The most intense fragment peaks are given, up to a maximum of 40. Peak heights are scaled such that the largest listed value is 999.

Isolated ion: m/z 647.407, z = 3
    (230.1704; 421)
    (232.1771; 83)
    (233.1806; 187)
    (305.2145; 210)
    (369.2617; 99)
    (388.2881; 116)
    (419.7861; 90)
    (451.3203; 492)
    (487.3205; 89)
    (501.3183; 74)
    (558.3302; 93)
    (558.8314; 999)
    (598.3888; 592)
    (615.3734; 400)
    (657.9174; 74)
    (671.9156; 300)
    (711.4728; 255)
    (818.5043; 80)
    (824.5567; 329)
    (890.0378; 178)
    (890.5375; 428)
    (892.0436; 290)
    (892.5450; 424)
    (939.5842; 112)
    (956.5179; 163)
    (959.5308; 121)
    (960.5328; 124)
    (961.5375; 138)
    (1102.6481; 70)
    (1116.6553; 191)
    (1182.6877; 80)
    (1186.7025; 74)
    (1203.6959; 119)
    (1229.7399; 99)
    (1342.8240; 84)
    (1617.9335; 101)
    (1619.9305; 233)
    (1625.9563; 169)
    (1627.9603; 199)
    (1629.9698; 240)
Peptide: [+304.2071]-K[+304.2071]TYDLLFK[+304.2071] [secure]
PTMs: a TMTpro tag on the N-terminus, a TMTpro tag on K1 and a TMTpro tag on K8
Molecular formula: C74[13C]21H153N13[15N]6O22
Protein match: Ras-related protein Rab-10 (RAB10, P61026)
Position in protein: 4-11
Taxon: Homo sapiens
Order taken from the database: none
Fragment ions: 558.8314 [b4^2] | 598.3888 [y2] | 451.3203 [y1] | 615.3734 [b5^2] | 824.5567 [y4] | 671.9156 [b6^2] | 711.4728 [y3] | 305.2145 [intact tag] | 1116.6553 [b4] | 1203.6959 [y7] | 939.5842 [y5] | 1229.7399 [b5] | 369.2617 [b1^2] | 419.7861 [b2^2] | 1342.8240 [b6] | 501.3183 [b3^2] | 1102.6481 [y6]

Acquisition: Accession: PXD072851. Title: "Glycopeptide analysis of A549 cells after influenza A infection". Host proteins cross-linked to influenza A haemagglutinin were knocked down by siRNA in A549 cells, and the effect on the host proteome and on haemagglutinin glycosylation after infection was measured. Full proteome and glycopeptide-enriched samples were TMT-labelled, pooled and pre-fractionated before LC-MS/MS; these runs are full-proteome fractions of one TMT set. Experimental condition: organism: Homo sapiens; influenza A virus; strain: A549; material: cells; fraction: F13. Protease used: trypsin. Peptides were fragmented with HCD.